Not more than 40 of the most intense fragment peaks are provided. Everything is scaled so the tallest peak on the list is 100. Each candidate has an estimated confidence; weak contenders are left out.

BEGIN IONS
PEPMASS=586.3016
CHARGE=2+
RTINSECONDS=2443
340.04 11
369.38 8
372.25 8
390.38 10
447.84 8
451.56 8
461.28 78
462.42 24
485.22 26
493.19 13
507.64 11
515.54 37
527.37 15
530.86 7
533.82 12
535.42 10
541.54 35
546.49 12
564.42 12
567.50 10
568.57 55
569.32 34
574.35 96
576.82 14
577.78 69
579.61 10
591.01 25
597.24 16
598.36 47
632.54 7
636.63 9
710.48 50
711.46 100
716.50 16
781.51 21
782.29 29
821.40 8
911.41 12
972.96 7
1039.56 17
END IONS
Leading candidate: LAAAQ(+0.98)AAIAEQN
Match confidence: 95%
PTMs: deamidation on Q5
Elemental formula: C49H82N14O19
Calculated mass: 1170.5881 Da
Explained intensity: 48%
Bonds covered: 6 of 11
Protein: Pyruvate, phosphate dikinase (SAMN02745229_00955, A0A1M5W8Z3)
Residues: 868-879
Organism: Butyrivibrio fibrisolvens
Order not fixed by the main ion series: L1-Q5, A9-E10
Labelled peaks: y4 = 461.28, y5 = 574.35, y7 = 716.50, b6 = 527.37, b7 = 598.36, b8 = 711.46, b10 = 911.41, b11 = 1039.56, y3-H2O = 372.25, prec-H2O^2 = 577.78, y4 iso1 = 462.42

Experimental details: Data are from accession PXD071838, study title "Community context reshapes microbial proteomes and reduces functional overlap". The enzyme used for digestion was trypsin. MS/MS fragmentation: CID. The fragment scans are low resolution (about ±0.5 m/z).